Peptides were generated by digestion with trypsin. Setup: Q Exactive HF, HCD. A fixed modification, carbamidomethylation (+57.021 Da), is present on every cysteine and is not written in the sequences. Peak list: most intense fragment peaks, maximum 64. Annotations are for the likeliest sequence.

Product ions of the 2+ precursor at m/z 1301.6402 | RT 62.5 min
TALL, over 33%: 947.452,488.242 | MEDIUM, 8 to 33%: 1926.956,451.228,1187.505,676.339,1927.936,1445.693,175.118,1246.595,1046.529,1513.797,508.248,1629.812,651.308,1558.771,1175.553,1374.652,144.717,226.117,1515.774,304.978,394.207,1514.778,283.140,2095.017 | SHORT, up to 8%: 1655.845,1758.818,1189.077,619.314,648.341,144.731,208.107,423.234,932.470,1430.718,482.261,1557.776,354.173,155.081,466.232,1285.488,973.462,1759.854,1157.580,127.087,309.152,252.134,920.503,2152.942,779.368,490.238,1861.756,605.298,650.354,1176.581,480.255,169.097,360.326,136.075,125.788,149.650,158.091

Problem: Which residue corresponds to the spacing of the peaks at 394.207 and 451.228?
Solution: The step is 57.021; glycine (G) has residue mass 57.021 and matches it.

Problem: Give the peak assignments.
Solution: 175.118 is y1; 488.242 is y4; 651.308 is y5; 779.368 is y6; 947.452 is y8; 1046.529 is y9; 1175.553 is y10; 1246.595 is y11; 1374.652 is y12; 1445.693 is y13; 1558.771 is y14; 1629.812 is y15; 1758.818 is y16; 1926.956 is y18; 2095.017 is y20; 1189.077 is y24++; 155.081 is b2; 226.117 is b3; 394.207 is b5; 451.228 is b6; 508.248 is b7; 605.298 is b8; 676.339 is b9; 973.462 is b12; 1157.580 is b14; 1655.845 is b19; 158.091 is y1-NH3; 208.107 is b3-H2O; 490.238 is b7-H2O; 127.087 is a2; 423.234 is a6; 480.255 is a7; 648.341 is a9; 169.097 is internal-PA; 283.140 is internal-PAGG; 136.075 is immonium Y

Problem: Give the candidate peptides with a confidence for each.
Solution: GPAPAGGPAPAEALAQAEVPAQYPSER - very strong

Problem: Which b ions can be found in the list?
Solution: b2, b3, b5, b6, b7, b8, b9, b12, b14 and b19.

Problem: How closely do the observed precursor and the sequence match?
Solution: The error is -6.3 ppm, given a calculated m/z of 1301.6484.